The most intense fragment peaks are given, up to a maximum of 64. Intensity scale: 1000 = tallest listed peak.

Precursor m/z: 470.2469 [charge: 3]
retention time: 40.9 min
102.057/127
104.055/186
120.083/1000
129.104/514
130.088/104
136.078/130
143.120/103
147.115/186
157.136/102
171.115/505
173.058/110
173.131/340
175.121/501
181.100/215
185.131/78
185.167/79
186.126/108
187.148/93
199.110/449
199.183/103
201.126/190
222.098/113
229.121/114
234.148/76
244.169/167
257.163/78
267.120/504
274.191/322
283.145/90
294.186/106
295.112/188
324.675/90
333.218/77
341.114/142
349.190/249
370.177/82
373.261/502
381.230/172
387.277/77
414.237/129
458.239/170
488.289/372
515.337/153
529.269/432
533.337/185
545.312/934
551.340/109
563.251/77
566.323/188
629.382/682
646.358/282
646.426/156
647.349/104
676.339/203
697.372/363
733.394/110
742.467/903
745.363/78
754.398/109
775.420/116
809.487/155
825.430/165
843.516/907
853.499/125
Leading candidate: DGKIDFSTGDVVR, probability 99%
Calculated monoisotopic mass: 1407.6994 Da
Error: +13.8 ppm
Matched intensity: 37%
Bond coverage: 11 of 12
Organism: Carnobacterium divergens
Residues whose order the peaks leave open: K3-I4
Identified fragments: 120.08 = imm(F), 545.31 = y5+, 373.26 = y3+, 175.12 = y1+, 199.11 = b4-NH3++, 529.27 = b5+, 488.29 = y4+, 274.19 = y2+, 646.36 = y6+, 676.34 = b6+, 414.24 = b4+, 733.39 = y7+, 173.06 = b2+, 647.35 = y12++, 283.15 = b3-H2O+, 745.36 = b7-H2O+, 257.16 = y2-NH3+
Looks chimeric with: PTINQLVR/2 at m/z 470.79, with 387.28 = y3+, 515.34 = y4+, 629.38 = y5+, 742.47 = y6+, 843.52 = y7+

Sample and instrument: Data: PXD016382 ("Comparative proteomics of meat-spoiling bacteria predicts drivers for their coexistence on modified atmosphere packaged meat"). Sample conditions: material: bacterial cells; medium: meat simulation medium; time: exponential growth phase. The proteins had been digested by trypsin. Acquired on Q Exactive HF-X with HCD.